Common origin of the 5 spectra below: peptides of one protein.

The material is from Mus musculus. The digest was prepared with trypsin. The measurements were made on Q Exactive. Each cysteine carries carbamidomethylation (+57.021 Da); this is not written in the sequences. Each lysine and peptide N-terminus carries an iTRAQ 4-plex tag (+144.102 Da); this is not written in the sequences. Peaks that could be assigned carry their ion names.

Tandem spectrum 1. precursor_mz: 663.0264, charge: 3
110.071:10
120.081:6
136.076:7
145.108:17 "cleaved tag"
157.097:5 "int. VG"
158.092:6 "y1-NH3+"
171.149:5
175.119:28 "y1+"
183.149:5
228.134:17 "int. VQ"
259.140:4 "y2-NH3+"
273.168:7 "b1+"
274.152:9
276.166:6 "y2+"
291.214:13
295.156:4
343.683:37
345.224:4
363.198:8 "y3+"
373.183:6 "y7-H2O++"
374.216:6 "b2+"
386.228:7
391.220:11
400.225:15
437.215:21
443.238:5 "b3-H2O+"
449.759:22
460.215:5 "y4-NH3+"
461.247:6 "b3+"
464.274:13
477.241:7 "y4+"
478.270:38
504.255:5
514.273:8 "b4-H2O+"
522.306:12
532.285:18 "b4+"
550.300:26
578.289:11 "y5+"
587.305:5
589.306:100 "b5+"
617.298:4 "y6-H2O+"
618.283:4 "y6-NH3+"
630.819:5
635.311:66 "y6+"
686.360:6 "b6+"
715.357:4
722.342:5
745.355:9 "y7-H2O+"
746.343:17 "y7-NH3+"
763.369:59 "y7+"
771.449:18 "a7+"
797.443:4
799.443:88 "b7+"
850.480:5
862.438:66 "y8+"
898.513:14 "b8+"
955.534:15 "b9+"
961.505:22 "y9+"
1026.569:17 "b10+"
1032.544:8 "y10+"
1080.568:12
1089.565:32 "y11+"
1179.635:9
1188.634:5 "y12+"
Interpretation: QTSAGPLVGAVVQGTNSTR
Match probability: 99%

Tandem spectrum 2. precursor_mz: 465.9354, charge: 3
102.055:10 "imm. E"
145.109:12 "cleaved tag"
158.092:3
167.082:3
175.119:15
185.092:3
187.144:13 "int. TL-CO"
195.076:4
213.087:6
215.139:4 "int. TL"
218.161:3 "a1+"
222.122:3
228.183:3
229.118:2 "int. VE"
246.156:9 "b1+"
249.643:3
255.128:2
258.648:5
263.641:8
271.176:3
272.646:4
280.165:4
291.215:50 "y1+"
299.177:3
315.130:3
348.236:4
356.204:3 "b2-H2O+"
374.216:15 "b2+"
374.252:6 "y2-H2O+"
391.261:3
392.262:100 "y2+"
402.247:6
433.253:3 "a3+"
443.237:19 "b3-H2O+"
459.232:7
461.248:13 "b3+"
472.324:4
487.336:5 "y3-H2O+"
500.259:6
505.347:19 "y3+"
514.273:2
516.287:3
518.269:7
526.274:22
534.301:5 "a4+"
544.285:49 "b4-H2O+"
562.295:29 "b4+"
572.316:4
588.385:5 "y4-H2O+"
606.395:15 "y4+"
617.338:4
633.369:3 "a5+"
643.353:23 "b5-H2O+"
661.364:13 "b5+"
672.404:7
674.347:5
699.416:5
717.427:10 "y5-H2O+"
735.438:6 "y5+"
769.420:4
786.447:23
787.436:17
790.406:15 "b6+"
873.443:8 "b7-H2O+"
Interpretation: TQSTVETLTK
Match probability: 99%

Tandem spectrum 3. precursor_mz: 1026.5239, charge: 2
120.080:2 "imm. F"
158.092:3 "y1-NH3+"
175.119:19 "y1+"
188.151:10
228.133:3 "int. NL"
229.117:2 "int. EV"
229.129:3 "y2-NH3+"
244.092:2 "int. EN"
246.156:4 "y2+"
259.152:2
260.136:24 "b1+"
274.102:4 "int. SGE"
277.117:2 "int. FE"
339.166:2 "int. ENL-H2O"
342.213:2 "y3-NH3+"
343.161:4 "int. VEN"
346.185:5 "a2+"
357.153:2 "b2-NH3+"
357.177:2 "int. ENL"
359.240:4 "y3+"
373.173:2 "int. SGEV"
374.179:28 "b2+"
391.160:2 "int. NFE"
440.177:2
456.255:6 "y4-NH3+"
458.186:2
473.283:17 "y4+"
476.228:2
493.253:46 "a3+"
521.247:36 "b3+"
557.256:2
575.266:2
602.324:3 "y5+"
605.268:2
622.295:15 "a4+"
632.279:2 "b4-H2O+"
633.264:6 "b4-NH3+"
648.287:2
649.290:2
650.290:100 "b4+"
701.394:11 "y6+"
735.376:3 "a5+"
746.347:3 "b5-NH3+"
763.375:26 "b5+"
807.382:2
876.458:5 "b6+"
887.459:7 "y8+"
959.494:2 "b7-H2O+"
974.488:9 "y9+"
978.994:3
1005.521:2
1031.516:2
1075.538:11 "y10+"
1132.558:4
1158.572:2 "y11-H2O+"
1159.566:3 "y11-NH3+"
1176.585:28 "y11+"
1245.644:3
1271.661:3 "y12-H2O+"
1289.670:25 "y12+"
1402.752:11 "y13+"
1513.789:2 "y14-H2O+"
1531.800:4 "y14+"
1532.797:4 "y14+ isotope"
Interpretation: DNFEIITTSGEVENLAR
Match probability: 99%

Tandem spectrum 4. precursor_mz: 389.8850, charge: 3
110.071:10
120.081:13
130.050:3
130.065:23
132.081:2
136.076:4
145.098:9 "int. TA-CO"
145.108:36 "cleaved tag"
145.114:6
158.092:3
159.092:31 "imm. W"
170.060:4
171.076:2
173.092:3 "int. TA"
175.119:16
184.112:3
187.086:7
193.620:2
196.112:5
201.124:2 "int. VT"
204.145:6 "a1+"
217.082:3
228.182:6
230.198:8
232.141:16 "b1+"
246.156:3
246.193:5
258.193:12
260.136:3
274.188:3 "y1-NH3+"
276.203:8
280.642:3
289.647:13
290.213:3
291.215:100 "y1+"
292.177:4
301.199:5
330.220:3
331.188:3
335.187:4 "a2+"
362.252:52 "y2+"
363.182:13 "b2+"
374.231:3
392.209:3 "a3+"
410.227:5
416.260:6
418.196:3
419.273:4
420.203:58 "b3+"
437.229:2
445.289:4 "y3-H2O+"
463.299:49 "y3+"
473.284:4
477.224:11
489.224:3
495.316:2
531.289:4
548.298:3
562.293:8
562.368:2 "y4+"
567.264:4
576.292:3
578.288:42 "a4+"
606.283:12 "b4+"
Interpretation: SMGWVTAK
Match probability: 99%

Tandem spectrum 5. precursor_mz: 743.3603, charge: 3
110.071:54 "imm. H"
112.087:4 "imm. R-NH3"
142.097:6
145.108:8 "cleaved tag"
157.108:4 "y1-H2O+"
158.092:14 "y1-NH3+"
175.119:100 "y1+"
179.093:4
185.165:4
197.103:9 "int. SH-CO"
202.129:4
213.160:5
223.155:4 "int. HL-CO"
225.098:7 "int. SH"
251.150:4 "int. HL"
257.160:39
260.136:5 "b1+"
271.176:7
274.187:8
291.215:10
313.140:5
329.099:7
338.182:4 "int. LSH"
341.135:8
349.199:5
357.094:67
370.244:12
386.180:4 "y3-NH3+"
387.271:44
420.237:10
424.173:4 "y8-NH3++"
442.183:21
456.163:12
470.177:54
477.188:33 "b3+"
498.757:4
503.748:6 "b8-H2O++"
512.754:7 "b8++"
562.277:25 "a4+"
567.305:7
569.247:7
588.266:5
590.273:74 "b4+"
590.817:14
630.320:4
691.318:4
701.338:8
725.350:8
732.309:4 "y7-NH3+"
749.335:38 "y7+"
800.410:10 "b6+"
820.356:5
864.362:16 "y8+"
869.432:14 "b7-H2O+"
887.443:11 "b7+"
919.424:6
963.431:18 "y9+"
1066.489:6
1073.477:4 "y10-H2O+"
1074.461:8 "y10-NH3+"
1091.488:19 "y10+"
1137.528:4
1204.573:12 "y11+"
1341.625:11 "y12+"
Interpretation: DCGIPLSHLQVDGGMTNNR
Match probability: 99%

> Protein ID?
Glycerol kinase 2 (Gk2, Q9WU65).

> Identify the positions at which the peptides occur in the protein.
QTSAGPLVGAVVQGTNSTR (6-24), TQSTVETLTK (119-128), DNFEIITTSGEVENLAR (334-350), DCGIPLSHLQVDGGMTNNR (414-432), SMGWVTAK (510-517).

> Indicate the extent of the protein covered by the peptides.
73 of 554 residues; coverage 13%.